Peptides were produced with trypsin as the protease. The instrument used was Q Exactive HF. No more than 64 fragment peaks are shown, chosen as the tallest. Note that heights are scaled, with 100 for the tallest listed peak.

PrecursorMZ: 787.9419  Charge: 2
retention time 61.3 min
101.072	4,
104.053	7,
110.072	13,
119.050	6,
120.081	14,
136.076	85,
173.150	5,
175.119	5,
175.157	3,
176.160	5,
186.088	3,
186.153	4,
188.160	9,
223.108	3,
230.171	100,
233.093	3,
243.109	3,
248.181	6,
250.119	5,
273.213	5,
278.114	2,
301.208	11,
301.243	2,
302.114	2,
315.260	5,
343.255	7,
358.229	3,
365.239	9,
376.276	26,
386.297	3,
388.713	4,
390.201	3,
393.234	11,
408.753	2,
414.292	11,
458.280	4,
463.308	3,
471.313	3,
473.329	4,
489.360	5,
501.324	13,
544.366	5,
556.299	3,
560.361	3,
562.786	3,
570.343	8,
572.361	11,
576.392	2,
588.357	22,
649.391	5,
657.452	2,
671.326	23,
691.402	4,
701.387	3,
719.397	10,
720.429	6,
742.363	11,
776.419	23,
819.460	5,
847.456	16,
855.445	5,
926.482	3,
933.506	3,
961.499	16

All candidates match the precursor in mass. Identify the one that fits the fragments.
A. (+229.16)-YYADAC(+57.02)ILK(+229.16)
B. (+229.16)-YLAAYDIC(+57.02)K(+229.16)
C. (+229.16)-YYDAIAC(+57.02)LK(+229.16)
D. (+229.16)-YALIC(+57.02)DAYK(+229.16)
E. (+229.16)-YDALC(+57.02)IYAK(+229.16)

C.

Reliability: 99%
Peak assignments: 136.076: immonium Y, 230.171: intact tag, 365.239: a1, 376.276: y1, 393.234: b1, 489.360: y2, 556.299: b2, 649.391: y3, 671.326: b3, 720.429: y4, 742.363: b4, 855.445: b5, 926.482: b6